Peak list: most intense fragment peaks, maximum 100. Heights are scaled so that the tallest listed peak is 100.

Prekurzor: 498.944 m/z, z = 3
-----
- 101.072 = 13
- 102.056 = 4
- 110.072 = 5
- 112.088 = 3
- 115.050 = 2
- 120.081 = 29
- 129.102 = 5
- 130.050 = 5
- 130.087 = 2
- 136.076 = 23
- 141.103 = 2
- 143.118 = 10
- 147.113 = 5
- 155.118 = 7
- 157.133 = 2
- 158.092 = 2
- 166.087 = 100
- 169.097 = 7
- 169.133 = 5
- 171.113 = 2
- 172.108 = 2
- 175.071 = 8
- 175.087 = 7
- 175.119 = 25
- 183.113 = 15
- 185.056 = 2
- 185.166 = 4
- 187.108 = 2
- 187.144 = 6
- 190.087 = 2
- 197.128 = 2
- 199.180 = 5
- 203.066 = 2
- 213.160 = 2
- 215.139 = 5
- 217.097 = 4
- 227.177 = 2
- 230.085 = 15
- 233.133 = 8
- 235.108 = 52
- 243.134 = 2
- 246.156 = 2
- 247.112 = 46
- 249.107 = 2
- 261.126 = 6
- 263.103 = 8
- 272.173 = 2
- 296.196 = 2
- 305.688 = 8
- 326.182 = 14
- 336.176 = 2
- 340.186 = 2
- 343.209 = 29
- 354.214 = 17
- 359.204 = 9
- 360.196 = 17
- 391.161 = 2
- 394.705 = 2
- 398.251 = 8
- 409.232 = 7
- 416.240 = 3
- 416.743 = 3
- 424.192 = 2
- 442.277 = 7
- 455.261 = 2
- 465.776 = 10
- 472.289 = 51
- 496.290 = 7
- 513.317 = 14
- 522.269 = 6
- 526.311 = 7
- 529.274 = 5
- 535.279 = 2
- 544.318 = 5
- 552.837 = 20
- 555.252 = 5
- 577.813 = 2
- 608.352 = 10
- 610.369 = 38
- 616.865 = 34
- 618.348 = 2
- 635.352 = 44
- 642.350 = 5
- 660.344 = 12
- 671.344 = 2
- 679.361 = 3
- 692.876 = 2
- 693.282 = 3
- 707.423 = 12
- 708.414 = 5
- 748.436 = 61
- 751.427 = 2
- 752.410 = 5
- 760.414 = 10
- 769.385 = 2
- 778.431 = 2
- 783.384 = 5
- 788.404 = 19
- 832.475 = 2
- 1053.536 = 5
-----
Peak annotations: 235.108 -> a2, 610.369 -> y6, 616.865 -> y11^2+, 120.081 -> immonium F, 343.209 -> y3, 175.119 -> y1, 552.837 -> y10^2+, 788.404 -> b6, 354.214 -> y7^2+, 513.317 -> y5, 326.182 -> y3-NH3, 101.072 -> immonium Q, 707.423 -> y7, 660.344 -> b5, 608.352 -> y11-NH3^2+, 760.414 -> a6, 305.688 -> y6^2+, 263.103 -> b2, 398.251 -> QLR internal, 442.277 -> y4, 526.311 -> QLRQ internal, 496.290 -> y9^2+, 1053.536 -> b9, 544.318 -> y10-NH3^2+, 112.088 -> immonium R-NH3, 172.108 -> y3^2+, 391.161 -> b3, 394.705 -> b6^2+, 246.156 -> y2, 158.092 -> y1-NH3
ID: DFQLRQPPAVPAR [0.99]
Explained intensity: 41%
Protein match: Disabled homolog 2 (DAB2, P98082)
Species: Homo sapiens
Neutral mass: 1493.810 Da
Residues the ladder does not order: D1-F2

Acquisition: Derived from Homo sapiens. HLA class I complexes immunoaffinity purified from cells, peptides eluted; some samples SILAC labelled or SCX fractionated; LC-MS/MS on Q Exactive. Sample details: material: cells; extract: HLA class I bound peptides (immunoprecipitation); fraction: SCX fraction 2. Peptide fragmentation: HCD.